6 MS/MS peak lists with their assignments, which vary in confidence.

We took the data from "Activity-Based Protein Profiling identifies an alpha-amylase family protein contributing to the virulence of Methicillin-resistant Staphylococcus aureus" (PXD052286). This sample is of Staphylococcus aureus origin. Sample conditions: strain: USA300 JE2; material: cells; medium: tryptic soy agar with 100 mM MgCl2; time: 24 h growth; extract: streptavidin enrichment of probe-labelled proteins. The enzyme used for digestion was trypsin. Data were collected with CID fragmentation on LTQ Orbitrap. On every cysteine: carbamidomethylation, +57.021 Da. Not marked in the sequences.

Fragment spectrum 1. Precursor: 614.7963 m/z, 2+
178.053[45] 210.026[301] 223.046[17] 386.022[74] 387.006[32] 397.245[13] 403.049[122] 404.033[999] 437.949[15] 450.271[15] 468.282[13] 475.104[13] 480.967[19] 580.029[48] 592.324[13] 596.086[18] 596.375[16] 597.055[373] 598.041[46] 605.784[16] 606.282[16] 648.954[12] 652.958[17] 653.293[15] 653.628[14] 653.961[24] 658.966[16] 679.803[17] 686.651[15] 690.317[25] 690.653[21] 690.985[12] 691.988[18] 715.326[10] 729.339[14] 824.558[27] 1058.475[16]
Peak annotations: 1058.475 y8 | 605.784 parent-H2O 2+ | 606.282 parent-NH3 2+
Peptide: AVSDFEYELR
Reliability: 0.60
Alternative assignments: another sequence or form [0.40]

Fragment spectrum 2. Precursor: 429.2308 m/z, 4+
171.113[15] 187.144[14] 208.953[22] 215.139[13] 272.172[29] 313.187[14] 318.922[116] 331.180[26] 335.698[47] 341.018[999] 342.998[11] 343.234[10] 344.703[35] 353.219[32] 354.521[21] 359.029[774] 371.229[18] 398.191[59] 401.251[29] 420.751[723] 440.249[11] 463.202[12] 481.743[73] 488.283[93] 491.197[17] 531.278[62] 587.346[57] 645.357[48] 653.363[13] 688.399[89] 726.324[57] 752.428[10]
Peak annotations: 331.180 y6 2+ | 481.743 y9 2+ | 531.278 y10 2+ | 354.521 y10 3+ | 653.363 b6 | 752.428 b7
Peptide: TSHITIVVSDGKEEAK
Reliability: 0.60
Alternative assignments: another sequence or form [0.40]

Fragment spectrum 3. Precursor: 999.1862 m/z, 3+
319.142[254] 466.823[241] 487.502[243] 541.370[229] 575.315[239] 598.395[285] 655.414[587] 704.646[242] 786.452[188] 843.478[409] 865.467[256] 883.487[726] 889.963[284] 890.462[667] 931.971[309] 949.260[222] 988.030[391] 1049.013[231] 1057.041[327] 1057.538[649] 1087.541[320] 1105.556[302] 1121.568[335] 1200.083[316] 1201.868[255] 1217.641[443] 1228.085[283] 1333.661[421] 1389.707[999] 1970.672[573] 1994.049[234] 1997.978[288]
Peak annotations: 541.370 y5 | 598.395 y6 | 655.414 y7 | 786.452 y8 | 843.478 y9 | 1217.641 y12 | 1057.041 y20 2+ | 883.487 b9 | 1997.978 y19-H2O | 865.467 b9-H2O | 1057.538 y20 2+ isotope
Peptide: LGDGLSVIQPEDVIDNITICGMGGPLIAK
Reliability: 0.90
Modified residues: only the fixed ones; Chemical formula: C130H219N33O43S2; Cleavages seen: 7 of 28

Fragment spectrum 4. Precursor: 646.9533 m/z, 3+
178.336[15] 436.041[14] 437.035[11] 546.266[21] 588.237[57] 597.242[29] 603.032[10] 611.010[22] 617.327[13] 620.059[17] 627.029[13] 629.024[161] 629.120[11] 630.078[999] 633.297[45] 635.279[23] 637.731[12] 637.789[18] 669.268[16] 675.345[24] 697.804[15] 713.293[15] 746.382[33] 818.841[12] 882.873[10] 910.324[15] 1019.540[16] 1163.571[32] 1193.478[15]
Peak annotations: 546.266 y4 | 633.297 y5 | 746.382 y6 | 910.324 b7 | 1193.478 b10 | 597.242 b10 2+ | 818.841 b14 2+ | 882.873 b15 2+ | 588.237 b10-H2O 2+
Peptide: SHYYDEDPSVISNEQR
Reliability: 0.90
Modified residues: none; Chemical formula: C82H119N23O32; Cleavages seen: 6 of 15

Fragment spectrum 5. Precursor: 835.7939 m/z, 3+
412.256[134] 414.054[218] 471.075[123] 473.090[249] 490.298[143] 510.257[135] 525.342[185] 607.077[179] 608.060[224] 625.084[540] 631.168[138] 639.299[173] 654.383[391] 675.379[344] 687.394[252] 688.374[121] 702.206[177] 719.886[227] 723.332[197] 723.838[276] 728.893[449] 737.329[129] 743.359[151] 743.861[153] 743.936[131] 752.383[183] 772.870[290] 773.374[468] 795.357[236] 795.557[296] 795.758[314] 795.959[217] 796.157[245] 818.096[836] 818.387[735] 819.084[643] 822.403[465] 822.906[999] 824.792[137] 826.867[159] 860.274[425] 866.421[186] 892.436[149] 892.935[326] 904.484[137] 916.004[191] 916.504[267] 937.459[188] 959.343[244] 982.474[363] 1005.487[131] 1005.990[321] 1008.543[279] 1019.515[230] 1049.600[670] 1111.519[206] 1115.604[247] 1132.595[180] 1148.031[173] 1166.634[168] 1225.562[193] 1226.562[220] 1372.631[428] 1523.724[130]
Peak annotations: 490.298 y4 | 675.379 y6 | 904.484 y8 | 1019.515 y9 | 510.257 y9 2+ | 1132.595 y10 | 728.893 y13 2+ | 1049.600 b9 | 687.394 b12 2+ | 743.936 b13 2+ | 916.004 b16 2+ | 1008.543 b18 2+ | 1115.604 b20 2+ | 719.886 y13-H2O 2+ | 916.504 b16 2+ isotope
Peptide: TIELHITLQPQVLDTQGQTLTR
Reliability: 0.90
Modified residues: none; Chemical formula: C109H185N31O36; Cleavages seen: 7 of 21

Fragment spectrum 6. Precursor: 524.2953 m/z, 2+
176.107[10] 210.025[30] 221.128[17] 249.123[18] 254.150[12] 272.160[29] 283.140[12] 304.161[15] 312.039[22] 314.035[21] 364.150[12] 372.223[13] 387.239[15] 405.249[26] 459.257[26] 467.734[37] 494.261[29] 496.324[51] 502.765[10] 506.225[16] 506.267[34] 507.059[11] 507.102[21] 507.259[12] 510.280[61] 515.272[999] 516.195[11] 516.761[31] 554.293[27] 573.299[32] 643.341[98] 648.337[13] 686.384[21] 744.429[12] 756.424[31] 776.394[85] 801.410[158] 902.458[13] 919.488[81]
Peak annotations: 304.161 y2 | 643.341 y5 | 756.424 y6 | 919.488 y7 | 405.249 b3 | 744.429 b6 | 902.458 y7-NH3 | 387.239 b3-H2O
Peptide: KYIPLEER
Reliability: 0.90
Modified residues: none; Chemical formula: C48H78N12O14; Cleavages seen: 4 of 7